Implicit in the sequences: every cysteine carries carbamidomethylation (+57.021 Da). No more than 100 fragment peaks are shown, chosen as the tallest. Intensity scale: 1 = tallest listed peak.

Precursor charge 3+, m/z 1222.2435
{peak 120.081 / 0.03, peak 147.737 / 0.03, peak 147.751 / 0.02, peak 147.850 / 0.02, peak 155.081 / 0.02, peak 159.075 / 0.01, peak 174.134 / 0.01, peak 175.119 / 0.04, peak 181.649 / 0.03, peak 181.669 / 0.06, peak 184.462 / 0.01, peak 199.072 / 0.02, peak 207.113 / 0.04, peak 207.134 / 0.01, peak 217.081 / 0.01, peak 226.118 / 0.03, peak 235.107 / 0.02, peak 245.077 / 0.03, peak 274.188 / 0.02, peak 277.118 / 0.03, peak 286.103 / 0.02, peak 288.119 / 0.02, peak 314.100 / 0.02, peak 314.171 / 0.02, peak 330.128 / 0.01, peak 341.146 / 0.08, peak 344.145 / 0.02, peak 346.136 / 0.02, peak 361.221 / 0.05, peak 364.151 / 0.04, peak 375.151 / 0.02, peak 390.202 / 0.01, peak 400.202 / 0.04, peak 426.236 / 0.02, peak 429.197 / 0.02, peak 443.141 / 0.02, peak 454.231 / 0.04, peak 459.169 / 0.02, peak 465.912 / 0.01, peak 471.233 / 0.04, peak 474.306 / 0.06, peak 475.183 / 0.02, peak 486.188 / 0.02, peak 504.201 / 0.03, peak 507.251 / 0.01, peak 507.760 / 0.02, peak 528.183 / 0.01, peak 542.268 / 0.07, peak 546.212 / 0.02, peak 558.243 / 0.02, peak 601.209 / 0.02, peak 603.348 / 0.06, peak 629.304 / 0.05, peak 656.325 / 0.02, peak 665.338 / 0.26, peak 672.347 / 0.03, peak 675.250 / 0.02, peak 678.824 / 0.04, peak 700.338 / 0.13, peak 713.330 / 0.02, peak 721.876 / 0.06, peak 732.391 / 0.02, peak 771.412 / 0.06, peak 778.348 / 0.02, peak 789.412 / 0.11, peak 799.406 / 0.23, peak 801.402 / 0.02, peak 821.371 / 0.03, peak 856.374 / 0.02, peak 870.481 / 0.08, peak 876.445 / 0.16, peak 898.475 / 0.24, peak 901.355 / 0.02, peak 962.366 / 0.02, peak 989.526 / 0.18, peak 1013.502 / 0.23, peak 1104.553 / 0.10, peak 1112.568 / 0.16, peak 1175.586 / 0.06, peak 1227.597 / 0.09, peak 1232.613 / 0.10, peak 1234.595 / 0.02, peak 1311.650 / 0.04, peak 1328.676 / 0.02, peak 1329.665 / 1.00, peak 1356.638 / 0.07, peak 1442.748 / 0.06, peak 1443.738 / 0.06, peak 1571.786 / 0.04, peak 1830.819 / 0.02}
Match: RNEAASAVVDVDESESAESFELPGADLSGEELSVR
Match confidence: confident, 99%
Alternative assignments: none in contention
Modifications: none
Molecular formula: C152H242N42O63
Calculated mass: 3663.7024 Da
Mass error: +1.7 ppm
Share of listed intensity explained: 88%
Bonds covered: 25 of 34
From protein: dUTPase (Rv2699c, I6YA17)
Protein positions: 28-62
Taxon: Mycobacterium tuberculosis
Order taken from the database: R1-A4, S14-F20
Fragment matches:
| m/z | ion |
|---|---|
| 175.12 | y1 |
| 274.19 | y2 |
| 361.22 | y3 |
| 474.31 | y4 |
| 603.35 | y5 |
| 732.39 | y6 |
| 789.41 | y7 |
| 876.45 | y8 |
| 989.53 | y9 |
| 1104.55 | y10 |
| 1175.59 | y11 |
| 1232.61 | y12 |
| 1329.67 | y13 |
| 665.34 | y13(2+) |
| 1442.75 | y14 |
| 721.88 | y14(2+) |
| 1571.79 | y15 |
| 471.23 | b4 |
| 542.27 | b5 |
| 629.30 | b6 |
| 700.34 | b7 |
| 799.41 | b8 |
| 400.20 | b8(2+) |
| 898.48 | b9 |
| 1013.50 | b10 |
| 507.25 | b10(2+) |
| 1112.57 | b11 |
| 1227.60 | b12 |
| 1356.64 | b13 |
| 678.82 | b13(2+) |
| 1311.65 | y13-H2O |
| 656.33 | y13-H2O(2+) |
| 713.33 | b14-H2O(2+) |
| 778.35 | b15-NH3(2+) |
| 821.37 | b16-H2O(2+) |
| 672.35 | a7 |
| 771.41 | a8 |
| 870.48 | a9 |
| 155.08 | internal PG |
| 159.08 | internal AS |
| 199.07 | internal ES-H2O |
| 207.11 | internal SF-CO |
| 217.08 | internal ES |
| 226.12 | internal PGA |
| 235.11 | internal SF |
| 245.08 | internal DE |
| 277.12 | internal FE |
| 288.12 | internal ESA |
| 314.17 | internal VVD |
| 330.13 | internal DVD |
| 341.15 | internal PGAD |
| 344.15 | internal VDE |
| 364.15 | internal ESF |
| 375.15 | internal SESA |
| 390.20 | internal FEL |
| 429.20 | internal VDVD |
| 454.23 | internal PGADL |
| 459.17 | internal DVDE |
| 120.08 | immonium F |

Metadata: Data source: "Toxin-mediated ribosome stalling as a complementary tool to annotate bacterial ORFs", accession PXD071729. Taxon: Mycobacterium tuberculosis H37Rv. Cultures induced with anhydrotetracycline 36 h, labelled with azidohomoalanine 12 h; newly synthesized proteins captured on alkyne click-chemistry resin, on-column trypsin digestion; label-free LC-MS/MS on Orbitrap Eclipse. Protein cleavage by trypsin. Spectrometer: Orbitrap Eclipse.